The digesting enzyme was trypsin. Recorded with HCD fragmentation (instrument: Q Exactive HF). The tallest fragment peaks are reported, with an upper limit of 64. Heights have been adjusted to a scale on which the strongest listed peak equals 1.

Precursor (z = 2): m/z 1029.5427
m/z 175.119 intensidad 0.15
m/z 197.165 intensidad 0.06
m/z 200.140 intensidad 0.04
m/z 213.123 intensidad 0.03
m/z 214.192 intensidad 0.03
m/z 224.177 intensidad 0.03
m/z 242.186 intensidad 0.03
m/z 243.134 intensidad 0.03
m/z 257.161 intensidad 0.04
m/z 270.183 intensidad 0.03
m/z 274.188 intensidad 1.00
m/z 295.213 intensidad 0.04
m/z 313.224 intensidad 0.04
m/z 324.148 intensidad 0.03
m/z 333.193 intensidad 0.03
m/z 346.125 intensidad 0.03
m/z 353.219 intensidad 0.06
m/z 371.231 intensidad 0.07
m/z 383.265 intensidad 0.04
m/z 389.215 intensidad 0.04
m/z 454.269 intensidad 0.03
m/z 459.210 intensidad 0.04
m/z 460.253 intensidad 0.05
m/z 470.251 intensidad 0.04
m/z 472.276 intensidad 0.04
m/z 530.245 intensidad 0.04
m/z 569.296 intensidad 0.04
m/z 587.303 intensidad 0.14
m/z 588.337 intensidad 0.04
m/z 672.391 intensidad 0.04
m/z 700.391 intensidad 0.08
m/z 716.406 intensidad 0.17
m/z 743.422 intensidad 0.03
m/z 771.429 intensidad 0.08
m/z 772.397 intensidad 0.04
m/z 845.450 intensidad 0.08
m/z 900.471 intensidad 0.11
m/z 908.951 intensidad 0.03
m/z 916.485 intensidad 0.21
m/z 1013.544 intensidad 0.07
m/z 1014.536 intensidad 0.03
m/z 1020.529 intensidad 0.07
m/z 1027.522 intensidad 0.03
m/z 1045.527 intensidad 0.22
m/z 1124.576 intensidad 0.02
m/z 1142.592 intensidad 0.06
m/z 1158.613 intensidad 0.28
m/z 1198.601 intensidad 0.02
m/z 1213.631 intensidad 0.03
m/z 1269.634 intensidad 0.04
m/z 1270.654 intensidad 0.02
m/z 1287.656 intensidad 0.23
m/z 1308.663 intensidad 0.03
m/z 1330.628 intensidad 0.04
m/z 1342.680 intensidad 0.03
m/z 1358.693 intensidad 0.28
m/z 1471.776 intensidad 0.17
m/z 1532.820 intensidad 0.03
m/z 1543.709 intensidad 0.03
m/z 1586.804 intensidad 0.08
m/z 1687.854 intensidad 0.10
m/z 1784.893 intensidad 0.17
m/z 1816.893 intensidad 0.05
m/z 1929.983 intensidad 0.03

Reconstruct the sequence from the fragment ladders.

Neutral precursor mass: 2057.071 Da, from m/z 1029.5427 at charge 2+.

y-ion ladder, read starting at the C-terminus, from H2O plus a proton (19.018):
y1 175.119: +156.101 = R
y2 274.188: +99.069 = V
y3 389.215: +115.027 = D
y4 460.253: +71.038 = A
y? 716.406: +256.153 = a gap (could be K + Q, in either order)
y? 845.450: +129.044 = E
y? 916.485: +71.035 = A
y? 1045.527: +129.042 = E
y? 1158.613: +113.086 = L/I
y? 1287.656: +129.043 = E
y? 1358.693: +71.037 = A
y? 1471.776: +113.083 = L/I
y? 1586.804: +115.028 = D
y? 1687.854: +101.050 = T
y? 1816.893: +129.039 = E
y? 1929.983: +113.090 = L/I
From the last y ion to the intact peptide (MH+): 128.10 = K

b fragments, read from the N-terminus, starting with one proton (1.007):
b2 242.186: +241.179 = a gap (could be K + L/I, in either order)
b3 371.231: +129.045 = E
b4 472.276: +101.045 = T
b5 587.303: +115.027 = D
b6 700.391: +113.088 = L/I
b7 771.429: +71.038 = A
b8 900.471: +129.042 = E
b9 1013.544: +113.073 = L/I
b10 1142.592: +129.048 = E
b11 1213.631: +71.039 = A
b12 1342.680: +129.049 = E
b? 1784.893: +442.213 = an unassigned stretch
From the final b ion to the full peptide (MH+, water subtracted): 255.17 = a gap (could be R + V, in either order)

That gives KLETDLAELEAE[256.153 Da]ADVR; these steps do not settle the rest. Leu and Ile weigh the same, so both are written L.

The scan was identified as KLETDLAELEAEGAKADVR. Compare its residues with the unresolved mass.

256.153 Da is GAK, whose residues add up to 256.154.
Total: 2057.064 Da calculated, 2057.071 Da from the precursor.

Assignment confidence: 0.99
Fragment annotation:
mz,ion
175.12,y1
200.14,int(AK)
214.19,a2
224.18,b2-H2O
242.19,b2
243.13,int(LE)
257.16,y2-NH3
274.19,y2
346.13,int(ETD)
353.22,b3-H2O
371.23,b3
389.22,y3
454.27,b4-H2O
459.21,int(LETD)
460.25,y4
472.28,b4
569.30,b5-H2O
587.30,b5
672.39,a6
700.39,b6
716.41,y7
771.43,b7
845.45,y8
900.47,b8
908.95,y17²⁺
916.49,y9
1013.54,b9
1020.53,parent-H2O²⁺
1027.52,y10-H2O
1045.53,y10
1124.58,b10-H2O
1142.59,b10
1158.61,y11
1213.63,b11
1269.63,y12-H2O
1287.66,y12
1342.68,b12
1358.69,y13
1471.78,y14
1586.80,y15
1687.85,y16
1784.89,b17
1816.89,y17
1929.98,y18